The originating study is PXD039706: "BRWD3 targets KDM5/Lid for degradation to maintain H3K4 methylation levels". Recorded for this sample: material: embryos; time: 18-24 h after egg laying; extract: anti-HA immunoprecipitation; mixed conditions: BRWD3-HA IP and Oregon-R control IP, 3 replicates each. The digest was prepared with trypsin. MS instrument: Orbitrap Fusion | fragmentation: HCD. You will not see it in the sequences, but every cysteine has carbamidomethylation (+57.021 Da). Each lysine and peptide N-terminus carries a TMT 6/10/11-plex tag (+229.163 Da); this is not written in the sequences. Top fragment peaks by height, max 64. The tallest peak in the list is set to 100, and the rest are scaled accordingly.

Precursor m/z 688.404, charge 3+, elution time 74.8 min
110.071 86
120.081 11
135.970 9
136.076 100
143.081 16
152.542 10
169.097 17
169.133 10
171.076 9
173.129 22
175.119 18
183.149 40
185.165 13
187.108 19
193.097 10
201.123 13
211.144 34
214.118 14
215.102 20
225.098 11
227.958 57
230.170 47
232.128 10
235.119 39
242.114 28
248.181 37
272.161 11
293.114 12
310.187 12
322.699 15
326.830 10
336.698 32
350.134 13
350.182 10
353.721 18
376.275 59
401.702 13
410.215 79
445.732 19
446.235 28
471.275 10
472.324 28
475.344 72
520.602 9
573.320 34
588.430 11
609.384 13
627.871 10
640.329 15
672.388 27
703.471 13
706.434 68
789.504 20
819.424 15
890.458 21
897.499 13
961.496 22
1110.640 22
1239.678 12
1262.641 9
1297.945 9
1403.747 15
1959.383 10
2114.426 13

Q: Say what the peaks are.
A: 376.275 [y1 +K] | 475.344 [y2 +V] | 588.430 [y3 +I] | 789.504 [y5 +SN] | 573.320 [b3 +TQN] | 672.388 [b4 +V] | 819.424 [b5 +M[+15.9949]] | 890.458 [b6 +A] | 961.496 [b7 +A] | 897.499 [b7-CH4SO] | 230.170 [tag ion]

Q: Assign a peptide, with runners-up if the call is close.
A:
1. TQNVM[+15.9949]AALSISNIVK - very high

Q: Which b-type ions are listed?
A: b3, b4, b5, b6 and b7.